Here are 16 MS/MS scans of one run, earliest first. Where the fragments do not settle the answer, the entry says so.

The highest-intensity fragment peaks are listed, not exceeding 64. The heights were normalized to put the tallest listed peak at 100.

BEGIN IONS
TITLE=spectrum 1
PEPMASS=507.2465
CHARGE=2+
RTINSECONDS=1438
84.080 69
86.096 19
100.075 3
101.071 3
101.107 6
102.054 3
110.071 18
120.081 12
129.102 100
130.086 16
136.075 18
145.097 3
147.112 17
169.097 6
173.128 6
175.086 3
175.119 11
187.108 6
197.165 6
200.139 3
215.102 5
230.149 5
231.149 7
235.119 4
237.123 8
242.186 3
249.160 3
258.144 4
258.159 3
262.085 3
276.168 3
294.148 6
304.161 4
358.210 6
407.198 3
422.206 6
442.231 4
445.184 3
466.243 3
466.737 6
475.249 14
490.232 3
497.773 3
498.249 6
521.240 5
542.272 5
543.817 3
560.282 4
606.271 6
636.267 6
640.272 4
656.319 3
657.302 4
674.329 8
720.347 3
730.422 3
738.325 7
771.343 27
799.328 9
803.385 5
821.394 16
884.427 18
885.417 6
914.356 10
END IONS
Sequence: KFNW[+15.9949]GAM[+15.9949]K
Confidence: 0.40
Peak annotations:
mz,ion
147.112,y1
294.148,y2
422.206,y4
738.325,y6
276.168,b2
720.347,b6
129.102,y1-18
130.086,y1-17
230.149,y2-64
358.210,y4-64
560.282,y5-64
674.329,y6-64
821.394,y7-64
258.159,b2-18
803.385,b7-64
101.107,a1
475.249,prec-64(2+)
84.080,immonium K-17
120.081,immonium F

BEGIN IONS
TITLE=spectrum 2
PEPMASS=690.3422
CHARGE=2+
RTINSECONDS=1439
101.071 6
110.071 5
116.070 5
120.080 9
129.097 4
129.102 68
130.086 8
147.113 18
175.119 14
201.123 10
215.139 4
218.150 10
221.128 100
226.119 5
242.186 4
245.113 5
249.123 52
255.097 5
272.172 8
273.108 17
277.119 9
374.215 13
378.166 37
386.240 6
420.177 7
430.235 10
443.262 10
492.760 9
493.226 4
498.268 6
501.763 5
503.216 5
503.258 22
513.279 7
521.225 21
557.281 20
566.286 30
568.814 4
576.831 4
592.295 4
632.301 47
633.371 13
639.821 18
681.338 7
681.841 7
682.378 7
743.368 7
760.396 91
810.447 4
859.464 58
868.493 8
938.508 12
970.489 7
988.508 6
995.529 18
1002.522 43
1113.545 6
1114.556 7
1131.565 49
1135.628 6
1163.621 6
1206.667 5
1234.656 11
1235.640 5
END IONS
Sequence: TFEE[+14.0157]VKEEQAR
Confidence: 0.90
Peak annotations:
mz,ion
175.119,y1
374.215,y3
503.258,y4
632.301,y5
760.396,y6
859.464,y7
430.235,y7(2+)
1002.522,y8
501.763,y8(2+)
1131.565,y9
566.286,y9(2+)
639.821,y10(2+)
249.123,b2
378.166,b3
521.225,b4
743.368,y6-17
492.760,y8-18(2+)
1113.545,y9-18
557.281,y9-18(2+)
503.216,b4-18
221.128,a2
493.226,a4
681.338,prec-18(2+)
245.113,int EE[+14.0157]-28
255.097,int EE[+14.0157]-18
273.108,int EE[+14.0157]
277.119,int FE
420.177,int FEE[+14.0157]
101.071,immonium Q
120.080,immonium F
681.841,prec-18(2+) M+1
1114.556,y9-18 M+1

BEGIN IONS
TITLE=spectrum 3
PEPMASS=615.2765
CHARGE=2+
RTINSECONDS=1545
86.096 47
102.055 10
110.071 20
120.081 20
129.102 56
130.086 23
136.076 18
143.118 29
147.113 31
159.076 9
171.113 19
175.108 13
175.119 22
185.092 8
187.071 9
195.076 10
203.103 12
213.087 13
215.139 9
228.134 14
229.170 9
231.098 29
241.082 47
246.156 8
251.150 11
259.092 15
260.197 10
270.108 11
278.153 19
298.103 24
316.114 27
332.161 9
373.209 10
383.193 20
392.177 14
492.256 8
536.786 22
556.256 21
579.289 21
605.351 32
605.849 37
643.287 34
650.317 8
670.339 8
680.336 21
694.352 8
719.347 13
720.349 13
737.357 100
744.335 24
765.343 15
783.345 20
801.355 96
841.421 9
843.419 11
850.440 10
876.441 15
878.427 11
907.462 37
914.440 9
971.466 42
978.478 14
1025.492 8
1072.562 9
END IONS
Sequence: EEGLGTSYM[+15.9949]AR
Confidence: 0.99
Peak annotations:
mz,ion
175.119,y1
246.156,y2
556.256,y4
643.287,y5
744.335,y6
801.355,y7
914.440,y8
971.466,y9
259.092,b2
316.114,b3
492.256,y4-64
579.289,y5-64
680.336,y6-64
737.357,y7-64
783.345,y7-18
392.177,y7-18(2+)
850.440,y8-64
907.462,y9-64
241.082,b2-18
298.103,b3-18
102.055,a1
231.098,a2
228.134,int GLG
86.096,immonium L/I
136.076,immonium Y

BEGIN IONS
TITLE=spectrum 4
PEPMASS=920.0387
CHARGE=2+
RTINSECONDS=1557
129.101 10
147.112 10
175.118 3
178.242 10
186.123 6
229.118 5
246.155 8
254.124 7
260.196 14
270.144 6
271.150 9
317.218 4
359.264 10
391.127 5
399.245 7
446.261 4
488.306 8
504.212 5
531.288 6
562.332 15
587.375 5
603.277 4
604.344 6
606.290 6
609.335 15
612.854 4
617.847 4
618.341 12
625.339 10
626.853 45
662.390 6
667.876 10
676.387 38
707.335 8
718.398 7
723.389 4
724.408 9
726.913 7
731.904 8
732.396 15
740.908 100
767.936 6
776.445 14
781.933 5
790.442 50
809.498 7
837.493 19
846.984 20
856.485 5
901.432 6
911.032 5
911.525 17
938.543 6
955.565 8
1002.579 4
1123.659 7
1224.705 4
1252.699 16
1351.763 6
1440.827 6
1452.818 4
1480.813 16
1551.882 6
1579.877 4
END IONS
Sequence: NRKPEVITK[+57.0215]EVEVIK
Confidence: 0.75
Peak annotations:
mz,ion
147.112,y1
260.196,y2
359.264,y3
488.306,y4
587.375,y5
1002.579,y8
1440.827,y12
271.150,b2
399.245,b3
625.339,b5
724.408,b6
837.493,b7
938.543,b8
1123.659,b9
562.332,b9(2+)
1252.699,b10
626.853,b10(2+)
1351.763,b11
676.387,b11(2+)
1480.813,b12
740.908,b12(2+)
1579.877,b13
790.442,b13(2+)
846.984,b14(2+)
129.101,y1-18
776.445,y13-17(2+)
254.124,b2-17
617.847,b10-18(2+)
618.341,b10-17(2+)
667.876,b11-17(2+)
731.904,b12-18(2+)
732.396,b12-17(2+)
781.933,b13-17(2+)
809.498,a7
1224.705,a10
1452.818,a12
1551.882,a13
911.032,prec-18(2+)
911.525,prec-17(2+)
229.118,int EV

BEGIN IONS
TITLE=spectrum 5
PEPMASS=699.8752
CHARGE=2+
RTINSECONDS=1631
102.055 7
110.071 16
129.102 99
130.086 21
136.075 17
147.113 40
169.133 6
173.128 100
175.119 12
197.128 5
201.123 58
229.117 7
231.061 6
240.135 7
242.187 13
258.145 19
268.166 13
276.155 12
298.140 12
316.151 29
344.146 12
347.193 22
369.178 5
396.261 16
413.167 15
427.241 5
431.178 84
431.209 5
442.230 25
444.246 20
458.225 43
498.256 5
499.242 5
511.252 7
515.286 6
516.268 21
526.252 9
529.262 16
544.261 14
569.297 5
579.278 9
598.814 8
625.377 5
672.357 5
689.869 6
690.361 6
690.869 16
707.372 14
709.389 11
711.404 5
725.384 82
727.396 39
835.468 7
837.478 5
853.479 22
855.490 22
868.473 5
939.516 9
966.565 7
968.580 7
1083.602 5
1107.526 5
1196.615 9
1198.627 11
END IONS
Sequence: SLDDIKPVAP[+15.9949]AEK
Confidence: 0.60
Close rivals: SLDDIKP[+15.9949]VAPAEK (confidence 0.10)
The doubt is over which residue is modified.
Peak annotations (first sequence):
mz,ion
147.113,y1
276.155,y2
347.193,y3
727.396,y7
855.490,y8
968.580,y9
1083.602,y10
1198.627,y11
201.123,b2
316.151,b3
431.178,b4
544.261,b5
672.357,b6
868.473,b8
939.516,b9
129.102,y1-18
130.086,y1-17
258.145,y2-18
442.230,y4-18
709.389,y7-18
837.478,y8-18
298.140,b3-18
413.167,b4-18
526.252,b5-18
173.128,a2
516.268,a5
690.869,prec-18(2+)
169.133,int PV-28
197.128,int PV
229.117,int LD
231.061,int DD
242.187,int IK
268.166,int PVA
344.146,int LDD
396.261,int KPVA
102.055,immonium E

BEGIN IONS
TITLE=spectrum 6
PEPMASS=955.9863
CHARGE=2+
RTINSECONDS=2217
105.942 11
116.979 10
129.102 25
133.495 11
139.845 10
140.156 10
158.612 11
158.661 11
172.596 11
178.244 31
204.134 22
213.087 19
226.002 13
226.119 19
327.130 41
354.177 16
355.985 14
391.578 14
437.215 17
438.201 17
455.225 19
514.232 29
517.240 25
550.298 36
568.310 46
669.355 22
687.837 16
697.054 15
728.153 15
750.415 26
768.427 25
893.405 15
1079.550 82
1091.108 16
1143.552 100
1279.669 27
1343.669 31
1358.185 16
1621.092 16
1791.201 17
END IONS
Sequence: [+26.0157]-EGNKITVPAGQYIM[+15.9949]YGK
Confidence: 0.90
Peak annotations:
mz,ion
204.134,y2
514.232,y4
1143.552,y10
1343.669,y12
213.087,b2
327.130,b3
455.225,b4
568.310,b5
669.355,b6
768.427,b7
129.102,y1-18
1079.550,y10-64
1279.669,y12-64
437.215,b4-18
438.201,b4-17
550.298,b5-18
750.415,b7-18
226.119,int PAG
354.177,int PAGQ
517.240,int PAGQY

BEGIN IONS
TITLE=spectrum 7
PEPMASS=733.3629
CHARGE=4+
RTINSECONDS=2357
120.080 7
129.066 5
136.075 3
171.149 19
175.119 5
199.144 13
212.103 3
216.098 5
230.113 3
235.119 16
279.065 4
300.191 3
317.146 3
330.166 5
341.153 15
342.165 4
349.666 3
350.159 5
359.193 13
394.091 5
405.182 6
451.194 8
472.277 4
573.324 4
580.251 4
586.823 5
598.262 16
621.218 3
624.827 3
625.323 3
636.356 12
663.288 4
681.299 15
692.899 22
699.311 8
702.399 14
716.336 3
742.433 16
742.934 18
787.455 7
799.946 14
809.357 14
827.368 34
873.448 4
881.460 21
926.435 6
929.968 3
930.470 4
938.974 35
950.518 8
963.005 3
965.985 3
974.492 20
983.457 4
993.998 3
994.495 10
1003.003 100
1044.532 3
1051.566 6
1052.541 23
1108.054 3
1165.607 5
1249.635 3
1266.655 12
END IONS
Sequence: HPSEFTQVGADM[+31.9898]DVIVLEIDKENRR
Confidence: 0.90
Peak annotations:
mz,ion
175.119,y1
702.399,y5
586.823,y9(2+)
636.356,y10(2+)
692.899,y11(2+)
742.433,y12(2+)
799.946,y13(2+)
881.460,y14(2+)
938.974,y15(2+)
974.492,y16(2+)
1003.003,y17(2+)
1052.541,y18(2+)
235.119,b2
451.194,b4
598.262,b5
699.311,b6
350.159,b6(2+)
827.368,b7
926.435,b8
983.457,b9
929.968,y15-18(2+)
930.470,y15-17(2+)
965.985,y16-17(2+)
993.998,y17-18(2+)
994.495,y17-17(2+)
1108.054,y19-17(2+)
580.251,b5-18
681.299,b6-18
341.153,b6-18(2+)
809.357,b7-18
405.182,b7-18(2+)
129.066,int GA
212.103,int TQ-18
230.113,int TQ
279.065,int DM[+31.9898]
394.091,int DM[+31.9898]D
120.080,immonium F
742.934,y12(2+) M+1

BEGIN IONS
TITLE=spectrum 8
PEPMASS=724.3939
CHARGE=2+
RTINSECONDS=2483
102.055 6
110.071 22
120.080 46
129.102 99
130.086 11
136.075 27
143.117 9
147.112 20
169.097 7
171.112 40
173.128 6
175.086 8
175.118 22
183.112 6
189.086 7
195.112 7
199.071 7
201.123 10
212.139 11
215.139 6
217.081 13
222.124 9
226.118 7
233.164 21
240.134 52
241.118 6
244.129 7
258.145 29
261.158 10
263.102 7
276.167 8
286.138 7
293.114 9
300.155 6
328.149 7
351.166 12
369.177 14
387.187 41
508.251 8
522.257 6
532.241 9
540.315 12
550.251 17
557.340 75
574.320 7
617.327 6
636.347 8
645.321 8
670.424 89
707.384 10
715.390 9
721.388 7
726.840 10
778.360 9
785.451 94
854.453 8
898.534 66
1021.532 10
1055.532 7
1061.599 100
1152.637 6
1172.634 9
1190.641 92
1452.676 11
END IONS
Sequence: [+42.0106]-SKEYIDIPAITR
Confidence: 0.85
Peak annotations:
mz,ion
175.118,y1
276.167,y2
557.340,y5
670.424,y6
785.451,y7
898.534,y8
1061.599,y9
1190.641,y10
258.145,b2
387.187,b3
550.251,b4
778.360,b6
540.315,y5-17
240.134,b2-18
241.118,b2-17
369.177,b3-18
532.241,b4-18
645.321,b5-18
102.055,a1
522.257,a4
715.390,prec-18(2+)
169.097,int PA
215.139,int IT
293.114,int EY
136.075,immonium Y

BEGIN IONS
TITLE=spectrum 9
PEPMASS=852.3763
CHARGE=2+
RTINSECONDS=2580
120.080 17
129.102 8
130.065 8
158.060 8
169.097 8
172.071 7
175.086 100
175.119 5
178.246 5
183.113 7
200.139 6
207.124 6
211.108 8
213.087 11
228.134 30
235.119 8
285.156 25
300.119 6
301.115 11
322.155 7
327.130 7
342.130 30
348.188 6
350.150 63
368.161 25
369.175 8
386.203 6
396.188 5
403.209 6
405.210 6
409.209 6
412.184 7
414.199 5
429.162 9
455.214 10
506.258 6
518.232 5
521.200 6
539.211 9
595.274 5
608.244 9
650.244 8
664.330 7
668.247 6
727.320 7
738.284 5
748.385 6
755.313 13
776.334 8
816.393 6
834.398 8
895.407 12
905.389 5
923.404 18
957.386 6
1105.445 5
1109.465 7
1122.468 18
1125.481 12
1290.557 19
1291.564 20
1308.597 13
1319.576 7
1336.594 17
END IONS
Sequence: LNGEPAPHDNSGFW[+15.9949]F
Confidence: 0.75
Peak annotations:
mz,ion
368.161,y2
1122.468,y9
1290.557,y11
228.134,b2
285.156,b3
414.199,b4
816.393,b8
1336.594,b13
350.150,y2-18
755.313,y6-18
1105.445,y9-17
211.108,b2-17
396.188,b4-18
1319.576,b13-17
200.139,a2
386.203,a4
1308.597,a13
301.115,int NGE
403.209,int PAPH
518.232,int PAPHD
608.244,int PHDNSG
120.080,immonium F
1291.564,y11 M+1

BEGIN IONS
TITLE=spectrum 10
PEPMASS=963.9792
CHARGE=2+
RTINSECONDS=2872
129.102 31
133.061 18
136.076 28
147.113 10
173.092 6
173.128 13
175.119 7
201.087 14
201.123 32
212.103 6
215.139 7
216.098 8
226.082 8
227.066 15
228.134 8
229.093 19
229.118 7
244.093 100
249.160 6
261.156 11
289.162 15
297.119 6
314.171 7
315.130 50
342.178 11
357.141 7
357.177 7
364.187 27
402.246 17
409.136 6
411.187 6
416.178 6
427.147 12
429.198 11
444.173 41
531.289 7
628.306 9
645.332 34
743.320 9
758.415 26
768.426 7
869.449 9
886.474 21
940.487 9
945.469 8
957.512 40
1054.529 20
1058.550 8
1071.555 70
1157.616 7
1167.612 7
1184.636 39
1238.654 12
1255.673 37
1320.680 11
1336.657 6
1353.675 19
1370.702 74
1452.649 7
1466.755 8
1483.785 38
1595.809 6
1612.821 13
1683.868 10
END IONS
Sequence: DQAEIDALNAQINELRN
Confidence: 0.99
Peak annotations:
mz,ion
133.061,y1
289.162,y2
402.246,y3
531.289,y4
645.332,y5
758.415,y6
886.474,y7
957.512,y8
1071.555,y9
1184.636,y10
1255.673,y11
1370.702,y12
1483.785,y13
1612.821,y14
1683.868,y15
244.093,b2
315.130,b3
444.173,b4
743.320,b7
628.306,y5-17
869.449,y7-17
940.487,y8-17
1054.529,y9-17
1167.612,y10-17
1238.654,y11-17
1353.675,y12-17
1466.755,y13-17
1595.809,y14-17
226.082,b2-18
227.066,b2-17
297.119,b3-18
427.147,b4-17
216.098,a2
416.178,a4
173.092,int AE-28
201.087,int AE
201.123,int ID-28
228.134,int LN
229.118,int ID
314.171,int AEI
357.177,int INE
429.198,int AEID

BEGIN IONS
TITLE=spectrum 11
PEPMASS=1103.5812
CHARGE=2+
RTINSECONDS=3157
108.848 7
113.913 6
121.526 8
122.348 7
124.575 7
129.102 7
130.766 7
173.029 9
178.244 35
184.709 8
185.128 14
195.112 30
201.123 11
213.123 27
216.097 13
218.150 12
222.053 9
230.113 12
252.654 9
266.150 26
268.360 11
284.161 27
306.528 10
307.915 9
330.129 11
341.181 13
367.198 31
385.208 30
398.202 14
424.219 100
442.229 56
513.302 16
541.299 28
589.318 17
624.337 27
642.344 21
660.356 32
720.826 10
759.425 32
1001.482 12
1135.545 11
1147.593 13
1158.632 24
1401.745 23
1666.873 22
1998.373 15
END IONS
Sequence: [+26.0157]-VSATGVTYGSVNTAIVAEELAK
Confidence: 0.90
Peak annotations:
mz,ion
218.150,y2
589.318,y5
660.356,y6
759.425,y7
1158.632,y11
1401.745,y14
213.123,b2
284.161,b3
385.208,b4
442.229,b5
541.299,b6
642.344,b7
129.102,y1-18
201.123,y2-17
195.112,b2-18
266.150,b3-18
367.198,b4-18
424.219,b5-18
624.337,b7-18
185.128,a2
513.302,a6
216.097,int NT
230.113,int ATG
330.129,int AEE

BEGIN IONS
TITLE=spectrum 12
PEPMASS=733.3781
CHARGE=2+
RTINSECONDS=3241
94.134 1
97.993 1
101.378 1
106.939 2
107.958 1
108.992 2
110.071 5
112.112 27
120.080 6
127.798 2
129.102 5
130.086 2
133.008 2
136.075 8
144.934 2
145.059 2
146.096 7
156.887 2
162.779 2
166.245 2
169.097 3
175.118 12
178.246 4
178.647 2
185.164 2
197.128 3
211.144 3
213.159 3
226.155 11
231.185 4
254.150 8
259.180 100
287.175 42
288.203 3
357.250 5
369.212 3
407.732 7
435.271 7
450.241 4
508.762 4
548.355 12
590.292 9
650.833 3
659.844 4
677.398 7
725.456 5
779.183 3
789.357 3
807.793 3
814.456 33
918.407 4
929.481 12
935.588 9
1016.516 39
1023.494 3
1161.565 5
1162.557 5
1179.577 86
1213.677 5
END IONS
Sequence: no reliable match

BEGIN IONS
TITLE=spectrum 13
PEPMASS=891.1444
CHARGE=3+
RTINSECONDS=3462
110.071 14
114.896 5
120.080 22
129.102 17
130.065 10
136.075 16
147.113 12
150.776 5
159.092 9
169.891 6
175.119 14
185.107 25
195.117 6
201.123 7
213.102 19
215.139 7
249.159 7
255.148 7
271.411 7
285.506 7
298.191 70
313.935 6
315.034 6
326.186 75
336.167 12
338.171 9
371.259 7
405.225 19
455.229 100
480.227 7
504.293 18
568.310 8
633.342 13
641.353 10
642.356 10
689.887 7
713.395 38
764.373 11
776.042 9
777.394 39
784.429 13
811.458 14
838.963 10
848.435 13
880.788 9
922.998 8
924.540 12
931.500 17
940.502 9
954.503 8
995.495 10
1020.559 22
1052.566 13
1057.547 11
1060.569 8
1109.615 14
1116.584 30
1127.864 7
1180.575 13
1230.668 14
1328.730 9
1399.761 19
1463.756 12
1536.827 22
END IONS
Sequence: [+26.0157]-IWEIPVHAVHGLLGQFAPSLGM[+15.9949]TR
Confidence: 0.85
Peak annotations:
mz,ion
175.119,y1
480.227,y4
777.394,y7
848.435,y8
995.495,y9
1180.575,y11
1463.756,y14
954.503,y18(2+)
1052.566,y20(2+)
326.186,b2
455.229,b3
568.310,b4
633.342,b11(2+)
689.887,b12(2+)
838.963,b15(2+)
713.395,y7-64
784.429,y8-64
931.500,y9-64
1399.761,y14-64
1536.827,y15-64
1020.559,y20-64(2+)
1116.584,b21-17(2+)
298.191,a2
201.123,int SL
405.225,int PVHA
504.293,int PVHAV
641.353,int PVHAVH
110.071,immonium H
120.080,immonium F
159.092,immonium W

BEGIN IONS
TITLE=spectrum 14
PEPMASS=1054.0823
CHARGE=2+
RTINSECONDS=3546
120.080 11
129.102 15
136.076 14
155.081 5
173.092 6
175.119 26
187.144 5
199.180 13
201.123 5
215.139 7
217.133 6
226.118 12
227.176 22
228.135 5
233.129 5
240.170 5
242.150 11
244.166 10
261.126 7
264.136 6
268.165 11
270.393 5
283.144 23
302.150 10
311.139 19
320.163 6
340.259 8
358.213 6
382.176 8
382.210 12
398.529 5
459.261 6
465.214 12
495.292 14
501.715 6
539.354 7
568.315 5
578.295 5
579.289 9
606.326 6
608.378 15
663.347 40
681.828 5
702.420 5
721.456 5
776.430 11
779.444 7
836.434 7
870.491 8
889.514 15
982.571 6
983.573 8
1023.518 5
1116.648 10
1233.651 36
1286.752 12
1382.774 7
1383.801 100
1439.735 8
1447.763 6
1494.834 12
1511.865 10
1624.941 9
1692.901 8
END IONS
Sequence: YFATLQPGINIIIP[+15.9949]FIDR
Confidence: 0.70
Peak annotations:
mz,ion
175.119,y1
663.347,y5
776.430,y6
889.514,y7
1116.648,y9
1286.752,y11
1383.801,y12
1511.865,y13
1624.941,y14
311.139,b2
382.176,b3
1494.834,y13-17
465.214,b4-18
578.295,b5-18
283.144,a2
155.081,int PG
173.092,int AT
187.144,int TL-28
199.180,int II-28
215.139,int TL
226.118,int QP
227.176,int II
228.135,int IN
233.129,int P[+15.9949]F-28
242.150,int LQ
261.126,int P[+15.9949]F
268.165,int PGI
302.150,int FAT-18
320.163,int FAT
340.259,int III
382.210,int PGIN
495.292,int PGINI
608.378,int PGINII
120.080,immonium F
136.076,immonium Y

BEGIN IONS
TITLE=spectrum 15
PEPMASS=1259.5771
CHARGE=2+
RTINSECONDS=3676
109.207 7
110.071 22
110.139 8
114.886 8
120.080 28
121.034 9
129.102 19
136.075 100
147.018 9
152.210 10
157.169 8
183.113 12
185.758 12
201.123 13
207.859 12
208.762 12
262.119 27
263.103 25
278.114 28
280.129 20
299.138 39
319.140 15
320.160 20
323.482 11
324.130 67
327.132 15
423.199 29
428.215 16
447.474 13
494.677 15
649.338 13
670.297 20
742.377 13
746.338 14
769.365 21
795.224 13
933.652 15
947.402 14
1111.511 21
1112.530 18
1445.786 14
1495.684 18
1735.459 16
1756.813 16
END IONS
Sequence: DAHVW[+3.9949]GVNLDGNNVNFGVYYNF
Confidence: 0.40
Peak annotations:
mz,ion
280.129,y2
324.130,b3
423.199,b4
670.297,b6
769.365,b7
1111.511,b10
1495.684,b14
1756.813,b16
262.119,y2-18
263.103,y2-17
278.114,int YN
299.138,int YY-28
319.140,int NFG
320.160,int GVY
327.132,int YY
110.071,immonium H
120.080,immonium F
136.075,immonium Y

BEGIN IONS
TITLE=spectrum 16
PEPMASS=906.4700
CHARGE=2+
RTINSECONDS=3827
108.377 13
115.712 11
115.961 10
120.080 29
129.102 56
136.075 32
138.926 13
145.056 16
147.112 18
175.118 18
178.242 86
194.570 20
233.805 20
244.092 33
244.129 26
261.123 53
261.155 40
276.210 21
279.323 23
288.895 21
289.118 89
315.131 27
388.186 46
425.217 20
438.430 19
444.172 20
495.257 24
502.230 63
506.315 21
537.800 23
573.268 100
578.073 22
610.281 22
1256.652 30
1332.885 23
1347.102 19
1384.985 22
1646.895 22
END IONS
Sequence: [+26.0157]-FDVNALKQFIDAYNK
Confidence: 0.90
Peak annotations:
mz,ion
147.112,y1
261.155,y2
495.257,y4
610.281,y5
289.118,b2
388.186,b3
502.230,b4
573.268,b5
129.102,y1-18
244.129,y2-17
261.123,a2
120.080,immonium F
136.075,immonium Y

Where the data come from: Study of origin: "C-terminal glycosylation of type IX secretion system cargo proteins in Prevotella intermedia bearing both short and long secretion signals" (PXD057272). Biological source: Prevotella intermedia ATCC 25611 = DSM 20706. Protein digestion was performed with trypsin. Acquisition was done on Orbitrap Fusion Lumos.